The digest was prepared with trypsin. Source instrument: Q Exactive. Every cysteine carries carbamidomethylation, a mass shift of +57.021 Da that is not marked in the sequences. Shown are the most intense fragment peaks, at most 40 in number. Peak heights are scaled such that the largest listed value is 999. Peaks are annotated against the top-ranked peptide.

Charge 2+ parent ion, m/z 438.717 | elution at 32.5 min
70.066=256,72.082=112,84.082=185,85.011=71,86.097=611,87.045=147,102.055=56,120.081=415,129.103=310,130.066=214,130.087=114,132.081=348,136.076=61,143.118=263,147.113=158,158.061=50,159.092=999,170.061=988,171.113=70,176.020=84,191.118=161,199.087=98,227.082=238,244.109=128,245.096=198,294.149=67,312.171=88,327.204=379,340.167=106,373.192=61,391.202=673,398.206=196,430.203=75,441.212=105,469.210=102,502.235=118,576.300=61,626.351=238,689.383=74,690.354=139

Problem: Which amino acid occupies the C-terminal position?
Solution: Lysine, K.

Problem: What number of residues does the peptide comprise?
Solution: The peptide is 7 residues long.

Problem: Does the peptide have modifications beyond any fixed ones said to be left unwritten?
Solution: Yes, the peptide bears oxidation on M6.

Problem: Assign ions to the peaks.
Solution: 70.066: immonium P | 84.082: immonium K-NH3 | 86.097: immonium L/I | 102.055: immonium E | 129.103: y1-H2O | 130.087: y1-NH3 | 147.113: y1 | 159.092: immonium W | 244.109: b2 | 294.149: y2 | 327.204: y3-CH4SO | 373.192: y3-H2O | 391.202: y3 | 430.203: p-NH3++ | 502.235: y4-H2O | 626.351: y6-CH4SO | 690.354: y6

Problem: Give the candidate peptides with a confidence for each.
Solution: WGLEPM[Oxidation]K (99%)

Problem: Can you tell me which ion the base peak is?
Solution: Ion immonium W is the peak at m/z 159.092: the immonium ion of tryptophan.